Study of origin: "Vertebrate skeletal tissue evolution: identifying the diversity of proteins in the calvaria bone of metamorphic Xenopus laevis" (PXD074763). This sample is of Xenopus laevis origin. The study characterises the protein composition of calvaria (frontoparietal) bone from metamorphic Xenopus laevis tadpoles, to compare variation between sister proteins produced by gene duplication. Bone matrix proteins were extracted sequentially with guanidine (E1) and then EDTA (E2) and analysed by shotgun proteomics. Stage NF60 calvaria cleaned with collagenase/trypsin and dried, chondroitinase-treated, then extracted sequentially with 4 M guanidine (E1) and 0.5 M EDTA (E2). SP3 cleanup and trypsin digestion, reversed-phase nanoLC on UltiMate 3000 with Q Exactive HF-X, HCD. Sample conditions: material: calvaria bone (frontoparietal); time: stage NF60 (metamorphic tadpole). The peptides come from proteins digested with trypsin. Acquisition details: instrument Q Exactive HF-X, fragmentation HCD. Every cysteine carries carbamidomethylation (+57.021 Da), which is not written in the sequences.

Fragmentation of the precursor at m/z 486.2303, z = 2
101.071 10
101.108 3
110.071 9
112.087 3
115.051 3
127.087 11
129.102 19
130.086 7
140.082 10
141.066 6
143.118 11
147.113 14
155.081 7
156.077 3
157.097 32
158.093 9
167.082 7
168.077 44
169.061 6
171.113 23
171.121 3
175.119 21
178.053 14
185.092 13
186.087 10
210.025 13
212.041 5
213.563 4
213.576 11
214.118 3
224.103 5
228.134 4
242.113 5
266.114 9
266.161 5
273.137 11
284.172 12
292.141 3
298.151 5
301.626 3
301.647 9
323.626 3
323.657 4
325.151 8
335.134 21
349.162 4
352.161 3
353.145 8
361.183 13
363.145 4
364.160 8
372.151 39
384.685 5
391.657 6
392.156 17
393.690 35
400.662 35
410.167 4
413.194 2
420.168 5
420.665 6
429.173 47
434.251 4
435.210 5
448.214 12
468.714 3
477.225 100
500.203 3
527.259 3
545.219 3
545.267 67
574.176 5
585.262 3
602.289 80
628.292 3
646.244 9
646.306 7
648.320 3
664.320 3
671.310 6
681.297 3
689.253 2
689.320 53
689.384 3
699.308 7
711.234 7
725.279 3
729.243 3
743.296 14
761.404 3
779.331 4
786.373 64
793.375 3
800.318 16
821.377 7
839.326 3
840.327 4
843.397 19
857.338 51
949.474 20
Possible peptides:
1. QGPSGPSGER, very strong
PTMs: none
Elemental formula: C38H62N14O16
Share of listed intensity explained: 54%
Bond coverage: 8 of 9
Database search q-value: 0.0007
Order not fixed by the main ion series: G8-E9
Ions assigned:
101.071 → a(1)
112.087 → immonium R-NH3
127.087 → int GP-CO
155.081 → int GP
157.097 → int PS-CO
158.093 → a(2)
167.082 → int PS-H2O
168.077 → b(2)-H2O
169.061 → b(2)-NH3
175.119 → y(1)
185.092 → int PS
186.087 → b(2)
224.103 → int GPS-H2O
242.113 → int GPS
266.114 → b(3)-NH3
273.137 → y(5)²⁺
301.647 → y(6)²⁺
352.161 → b(4)-H2O
353.145 → b(4)-NH3
361.183 → y(3)
384.685 → y(8)-H2O²⁺
393.690 → y(8)²⁺
410.167 → b(5)-NH3
413.194 → y(9)-H2O²⁺
448.214 → y(4)
477.225 → parent-H2O²⁺
527.259 → y(5)-H2O
545.267 → y(5)
585.262 → y(6)-NH3
602.289 → y(6)
671.310 → y(7)-H2O
689.320 → y(7)
779.331 → b(9)-H2O
786.373 → y(8)
843.397 → y(9)